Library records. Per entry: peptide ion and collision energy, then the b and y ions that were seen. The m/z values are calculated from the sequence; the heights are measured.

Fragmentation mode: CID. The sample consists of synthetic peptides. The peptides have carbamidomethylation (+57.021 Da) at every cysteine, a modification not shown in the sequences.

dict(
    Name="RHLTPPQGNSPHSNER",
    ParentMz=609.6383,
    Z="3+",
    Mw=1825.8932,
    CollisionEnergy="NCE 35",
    peak_list=[(175.12,3,"y1"),(204.13,1,"b3^2"),(253.12,1,"y4^2"),(294.17,5,"b2"),(303.18,11,"b5^2"),(304.16,2,"y2"),(321.65,8,"y5^2"),(370.18,31,"y6^2"),(407.25,12,"b3"),(413.69,5,"y7^2"),(418.20,5,"y3"),(444.25,6,"b8^2"),(470.72,3,"y8^2"),(499.23,10,"y9^2"),(501.27,17,"b9^2"),(505.24,23,"y4"),(508.30,82,"b4"),(544.78,34,"b10^2"),(563.26,11,"y10^2"),(605.35,7,"b5"),(642.30,12,"y5"),(660.31,100,"y12^2"),(661.84,38,"b12^2"),(702.40,2,"b6"),(705.36,4,"b13^2"),(710.83,8,"y13^2"),(739.35,68,"y6"),(762.38,3,"b14^2"),(767.37,3,"y14^2"),(826.38,14,"y7"),(826.90,14,"b15^2"),(830.46,9,"b7"),(835.90,18,"y15^2"),(887.48,5,"b8"),(940.42,5,"y8"),(997.44,21,"y9"),(1001.53,8,"b9"),(1088.56,12,"b10"),(1125.50,1,"y10"),(1222.56,2,"y11"),(1319.61,1,"y12"),(1420.66,2,"y13"),(1533.74,1,"y14")]
)

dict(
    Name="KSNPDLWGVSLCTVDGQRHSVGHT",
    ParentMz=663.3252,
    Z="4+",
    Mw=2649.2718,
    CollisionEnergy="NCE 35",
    peak_list=[(207.11,1,"y4^2"),(213.11,1,"y6^3"),(214.12,1,"b4^2"),(216.13,1,"b2"),(257.12,1,"y2"),(265.14,1,"y7^3"),(314.15,1,"y3"),(319.16,1,"y6^2"),(326.83,4,"y9^3"),(328.17,1,"b6^2"),(330.18,2,"b3"),(365.18,1,"y10^3"),(397.21,1,"y7^2"),(398.20,1,"y11^3"),(413.21,2,"y4"),(421.21,3,"b7^2"),(427.23,1,"b4"),(449.72,5,"b8^2"),(461.24,1,"y8^2"),(485.22,12,"y13^3"),(489.75,14,"y9^2"),(499.26,8,"b9^2"),(500.25,4,"y5"),(522.92,10,"y14^3"),(542.26,10,"b5"),(542.77,10,"b10^2"),(547.26,8,"y10^2"),(551.93,14,"y15^3"),(584.95,12,"y16^3"),(596.79,12,"y11^2"),(599.32,6,"b11^2"),(603.96,17,"y17^3"),(637.31,11,"y6"),(647.32,29,"y12^2"),(655.34,16,"b6"),(665.99,1,"y18^3"),(679.33,3,"b12^2"),(703.68,2,"y19^3"),(727.33,84,"y13^2"),(729.86,5,"b13^2"),(742.02,1,"y20^3"),(746.70,1,"b20^3"),(774.37,6,"y21^3"),(779.39,2,"b14^2"),(779.72,2,"b21^3"),(783.88,38,"y14^2"),(793.41,2,"y7"),(812.39,4,"y22^3"),(827.39,100,"y15^2"),(836.90,7,"b15^2"),(841.40,22,"y23^3"),(841.42,22,"b7"),(844.41,17,"b23^3"),(865.41,2,"b16^2"),(876.93,13,"y16^2"),(898.44,23,"b8"),(905.44,50,"y17^2"),(921.46,2,"y8"),(929.44,1,"b17^2"),(978.49,4,"y9"),(997.51,14,"b9"),(998.48,18,"y18^2"),(1007.49,1,"b18^2"),(1055.02,1,"y19^2"),(1084.54,5,"b10"),(1093.51,1,"y10"),(1112.53,1,"y20^2"),(1119.54,1,"b20^2"),(1161.06,3,"y21^2"),(1192.58,1,"y11"),(1197.58,3,"b22^2"),(1197.63,3,"b11"),(1261.60,1,"y23^2"),(1293.63,1,"y12"),(1357.66,1,"b12"),(1458.70,1,"b13"),(1557.77,1,"b14"),(1672.80,1,"b15")]
)

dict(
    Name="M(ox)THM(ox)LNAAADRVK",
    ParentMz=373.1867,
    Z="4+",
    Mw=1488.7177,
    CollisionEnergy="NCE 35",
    peak_list=[(134.77,1,"y3^3"),(147.11,6,"y1"),(173.11,2,"y4^3"),(193.58,1,"b3^2"),(196.79,1,"y5^3"),(201.64,21,"y3^2"),(220.47,2,"y6^3"),(244.15,6,"y7^3"),(246.18,2,"y2"),(249.09,2,"b2"),(259.16,4,"y4^2"),(267.10,4,"b4^2"),(282.16,6,"y8^3"),(294.68,46,"y5^2"),(319.85,2,"y9^3"),(323.64,7,"b5^2"),(330.20,39,"y6^2"),(365.71,54,"y7^2"),(380.66,11,"b6^2"),(386.15,7,"b3"),(402.28,6,"y3"),(414.55,24,"y11^3"),(415.52,11,"b11^3"),(416.18,11,"b7^2"),(422.74,50,"y8^2"),(448.23,36,"y12^3"),(448.54,36,"b12^3"),(451.70,100,"b8^2"),(479.28,15,"y9^2"),(487.22,10,"b9^2"),(517.31,4,"y4"),(533.18,2,"b4"),(544.73,2,"b10^2"),(552.80,7,"y10^2"),(588.35,8,"y5"),(621.32,1,"y11^2"),(622.78,2,"b11^2"),(646.27,2,"b5"),(659.38,2,"y6"),(672.31,3,"b12^2"),(730.42,1,"y7"),(760.31,1,"b6"),(831.35,1,"b7"),(844.46,1,"y8"),(973.42,1,"b9")]
)

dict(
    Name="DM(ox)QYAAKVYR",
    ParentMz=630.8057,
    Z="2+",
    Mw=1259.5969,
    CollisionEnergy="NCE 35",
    peak_list=[(175.12,1,"y1"),(263.07,9,"b2"),(338.18,17,"y2"),(354.21,1,"y6^2"),(391.13,11,"b3"),(412.68,1,"b7^2"),(435.75,6,"y7^2"),(437.25,23,"y3"),(462.22,2,"b8^2"),(499.77,13,"y8^2"),(554.19,13,"b4"),(565.35,26,"y4"),(573.29,100,"y9^2"),(625.23,1,"b5"),(636.38,23,"y5"),(696.27,8,"b6"),(707.42,51,"y6"),(824.36,3,"b7"),(870.48,42,"y7"),(923.43,8,"b8"),(998.54,23,"y8"),(1086.49,8,"b9")]
)

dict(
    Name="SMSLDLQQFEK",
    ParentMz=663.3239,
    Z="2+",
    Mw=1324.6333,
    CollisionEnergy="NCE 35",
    peak_list=[(219.08,6,"b2"),(276.16,2,"y2"),(306.11,9,"b3"),(340.17,1,"y5^2"),(419.20,7,"b4"),(423.22,10,"y3"),(454.23,1,"y7^2"),(510.77,1,"y8^2"),(534.22,12,"b5"),(551.28,15,"y4"),(554.29,28,"y9^2"),(619.81,8,"y10^2"),(647.31,7,"b6"),(679.34,19,"y5"),(775.37,6,"b7"),(792.43,31,"y6"),(903.42,5,"b8"),(907.45,100,"y7"),(1020.54,13,"y8"),(1050.49,3,"b9"),(1107.57,36,"y9"),(1179.54,8,"b10")]
)

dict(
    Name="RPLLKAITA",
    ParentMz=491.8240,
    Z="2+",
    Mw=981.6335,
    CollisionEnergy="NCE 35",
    peak_list=[(191.10,48,"y2"),(252.16,1,"y5^2"),(254.16,7,"b2"),(304.19,7,"y3"),(304.72,3,"b5^2"),(340.23,10,"b6^2"),(367.25,14,"b3"),(375.22,3,"y4"),(396.78,82,"b7^2"),(447.30,79,"b8^2"),(480.33,58,"b4"),(503.32,5,"y5"),(608.42,62,"b5"),(616.40,1,"y6"),(679.46,39,"b6"),(729.49,1,"y7"),(792.55,100,"b7"),(826.54,16,"y8"),(893.59,1,"b8")]
)

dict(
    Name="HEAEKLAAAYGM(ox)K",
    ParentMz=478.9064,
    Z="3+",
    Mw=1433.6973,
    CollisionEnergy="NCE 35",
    peak_list=[(147.11,2,"y1"),(176.09,2,"y3^2"),(234.10,1,"b4^2"),(257.62,1,"y4^2"),(267.11,24,"b2"),(293.14,1,"y5^2"),(294.15,2,"y2"),(298.15,3,"b5^2"),(328.66,2,"y6^2"),(338.15,5,"b3"),(351.17,13,"y3"),(354.69,42,"b6^2"),(364.18,3,"y7^2"),(390.21,50,"b7^2"),(420.72,16,"y8^2"),(425.72,17,"b8^2"),(461.24,18,"b9^2"),(467.19,33,"b4"),(514.23,35,"y4"),(542.77,5,"b10^2"),(549.29,2,"y10^2"),(571.29,7,"b11^2"),(585.27,100,"y5"),(595.28,52,"b5"),(644.80,9,"b12^2"),(649.33,47,"y12^2"),(656.31,73,"y6"),(708.37,4,"b6"),(727.34,63,"y7"),(779.40,3,"b7"),(840.43,11,"y8"),(850.44,2,"b8"),(921.48,1,"b9"),(968.52,1,"y9"),(1084.54,1,"b10"),(1141.56,1,"b11")]
)

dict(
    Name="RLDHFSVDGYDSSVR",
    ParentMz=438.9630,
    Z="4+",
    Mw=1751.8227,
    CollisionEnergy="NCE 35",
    peak_list=[(174.76,6,"b4^3"),(175.12,6,"y1"),(193.11,1,"b3^2"),(224.63,7,"y4^2"),(261.64,2,"b4^2"),(270.19,1,"b2"),(274.19,15,"y2"),(282.14,12,"y5^2"),(285.82,1,"b7^3"),(335.18,3,"b5^2"),(343.17,18,"b9^3"),(361.22,11,"y3"),(378.69,2,"b6^2"),(385.22,2,"b3"),(392.19,1,"y7^2"),(397.52,7,"b10^3"),(428.23,7,"b7^2"),(435.87,1,"b11^3"),(448.25,24,"y4"),(464.88,13,"b12^3"),(485.74,10,"b8^2"),(499.23,2,"y9^2"),(514.25,100,"b9^2"),(522.28,5,"b4"),(526.91,1,"b14^3"),(563.28,15,"y5"),(595.78,52,"b10^2"),(616.28,3,"y11^2"),(653.30,24,"b11^2"),(669.35,1,"b5"),(684.81,1,"y12^2"),(726.34,1,"y6"),(740.33,1,"b13^2"),(756.38,1,"b6"),(855.45,1,"b7"),(1027.50,1,"b9")]
)